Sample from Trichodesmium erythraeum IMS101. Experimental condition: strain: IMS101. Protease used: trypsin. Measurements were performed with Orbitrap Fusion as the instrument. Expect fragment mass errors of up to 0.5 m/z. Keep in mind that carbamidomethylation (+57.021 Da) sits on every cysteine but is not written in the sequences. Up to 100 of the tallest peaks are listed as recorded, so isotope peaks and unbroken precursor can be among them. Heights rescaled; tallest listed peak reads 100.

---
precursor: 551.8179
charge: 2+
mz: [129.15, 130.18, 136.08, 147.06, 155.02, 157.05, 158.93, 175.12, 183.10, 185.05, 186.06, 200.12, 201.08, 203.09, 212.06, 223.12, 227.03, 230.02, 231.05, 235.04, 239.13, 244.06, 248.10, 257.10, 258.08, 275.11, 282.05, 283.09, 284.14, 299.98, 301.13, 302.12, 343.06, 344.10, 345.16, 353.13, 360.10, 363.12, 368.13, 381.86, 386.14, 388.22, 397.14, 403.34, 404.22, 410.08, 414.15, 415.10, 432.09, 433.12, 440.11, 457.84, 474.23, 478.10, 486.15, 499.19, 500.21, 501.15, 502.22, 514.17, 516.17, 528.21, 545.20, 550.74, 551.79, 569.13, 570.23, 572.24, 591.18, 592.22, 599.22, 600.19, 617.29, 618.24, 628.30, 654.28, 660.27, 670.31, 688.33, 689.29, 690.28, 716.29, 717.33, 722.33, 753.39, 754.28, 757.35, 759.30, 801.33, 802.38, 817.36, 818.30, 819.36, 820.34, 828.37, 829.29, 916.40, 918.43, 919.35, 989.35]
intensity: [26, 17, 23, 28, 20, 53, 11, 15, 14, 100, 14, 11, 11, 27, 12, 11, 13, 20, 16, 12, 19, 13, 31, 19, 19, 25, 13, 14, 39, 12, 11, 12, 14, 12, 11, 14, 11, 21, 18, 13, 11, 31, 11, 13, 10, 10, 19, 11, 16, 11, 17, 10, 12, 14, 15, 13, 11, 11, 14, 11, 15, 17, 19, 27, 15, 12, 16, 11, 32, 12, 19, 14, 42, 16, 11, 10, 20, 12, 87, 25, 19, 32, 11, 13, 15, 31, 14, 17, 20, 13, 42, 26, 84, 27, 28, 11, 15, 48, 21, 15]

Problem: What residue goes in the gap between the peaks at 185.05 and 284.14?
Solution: Observed difference: 99.09. Matching residue: valine (V). Residue mass: 99.07.

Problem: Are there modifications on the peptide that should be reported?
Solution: No, none to report.

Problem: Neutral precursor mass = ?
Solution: 1101.621 Da, from (m/z − 1.00728) × 2.

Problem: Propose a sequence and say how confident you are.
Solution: LAVMATQLQK (0.99)

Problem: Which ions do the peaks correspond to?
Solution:
  147.06 y1
  275.11 y2
  388.22 y3
  516.17 y4
  617.29 y5
  688.33 y6
  819.36 y7
  918.43 y8
  185.05 b2
  284.14 b3
  486.15 b5
  828.37 b8
  257.10 y2-H2O
  499.19 y4-NH3
  670.31 y6-H2O
  801.33 y7-H2O
  397.14 b4-H2O
  157.05 a2
  618.24 y5 M+1
  689.29 y6 M+1
  820.34 y7 M+1
  829.29 b8 M+1
  919.35 y8 M+1

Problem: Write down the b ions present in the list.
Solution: b2, b3, b5 and b8.

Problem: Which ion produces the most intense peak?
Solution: At m/z 185.05: b2, corresponding to the first 2 residues (LA), charge 1+.